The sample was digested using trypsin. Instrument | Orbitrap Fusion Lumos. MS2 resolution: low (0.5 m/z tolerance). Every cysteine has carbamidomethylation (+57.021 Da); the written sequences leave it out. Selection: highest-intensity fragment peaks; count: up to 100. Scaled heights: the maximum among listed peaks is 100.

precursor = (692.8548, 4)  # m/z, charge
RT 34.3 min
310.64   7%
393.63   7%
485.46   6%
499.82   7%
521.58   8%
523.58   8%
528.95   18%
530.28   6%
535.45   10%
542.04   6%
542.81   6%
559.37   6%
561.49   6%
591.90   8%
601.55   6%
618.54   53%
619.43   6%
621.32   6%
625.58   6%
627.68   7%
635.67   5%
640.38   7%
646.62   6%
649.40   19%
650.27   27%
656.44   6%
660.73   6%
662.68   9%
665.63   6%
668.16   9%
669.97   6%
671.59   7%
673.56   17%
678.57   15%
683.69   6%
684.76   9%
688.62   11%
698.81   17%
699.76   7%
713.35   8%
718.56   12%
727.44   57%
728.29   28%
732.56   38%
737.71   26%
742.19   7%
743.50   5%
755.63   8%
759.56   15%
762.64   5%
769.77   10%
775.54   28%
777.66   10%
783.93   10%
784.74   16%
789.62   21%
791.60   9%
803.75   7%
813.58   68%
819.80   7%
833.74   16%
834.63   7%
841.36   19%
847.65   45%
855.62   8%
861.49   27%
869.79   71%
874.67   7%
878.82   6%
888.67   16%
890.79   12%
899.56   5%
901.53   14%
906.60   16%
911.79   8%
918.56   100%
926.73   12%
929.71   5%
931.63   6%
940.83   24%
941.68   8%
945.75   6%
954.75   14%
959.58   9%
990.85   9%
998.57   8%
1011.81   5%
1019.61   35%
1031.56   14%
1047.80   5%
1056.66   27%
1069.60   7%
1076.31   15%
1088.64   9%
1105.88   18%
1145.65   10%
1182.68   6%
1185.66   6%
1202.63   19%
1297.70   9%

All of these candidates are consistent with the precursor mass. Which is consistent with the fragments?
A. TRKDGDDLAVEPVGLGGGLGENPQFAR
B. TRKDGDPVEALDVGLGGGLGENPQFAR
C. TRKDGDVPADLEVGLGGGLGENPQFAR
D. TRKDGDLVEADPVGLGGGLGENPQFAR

B: TRKDGDPVEALDVGLGGGLGENPQFAR. The matched b and y ions number 27 for A, 30 for B, 26 for C and 26 for D.

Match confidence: 0.99
Ion assignments: 521.58: y4 | 535.45: b10(2+) | 591.90: b11(2+) | 618.54: y5 | 619.43: y5 M+1 | 649.40: b12(2+) or y13-18(2+) | 656.44: b6-17 | 673.56: b6 | 688.62: precursor-18(4+) | 727.44: b14(2+) | 732.56: y6 | 783.93: b15(2+) | 841.36: b17(2+) | 861.49: y7 | 869.79: b18(2+) or b8 | 901.53: y8-17 | 918.56: y8 | 954.75: b20(2+) | 998.57: b9 | 1031.56: y9 | 1069.60: b10 | 1076.31: b22(2+) | 1088.64: y10 | 1145.65: y11 | 1182.68: b11 | 1202.63: y12 | 1297.70: b12 or b26(2+)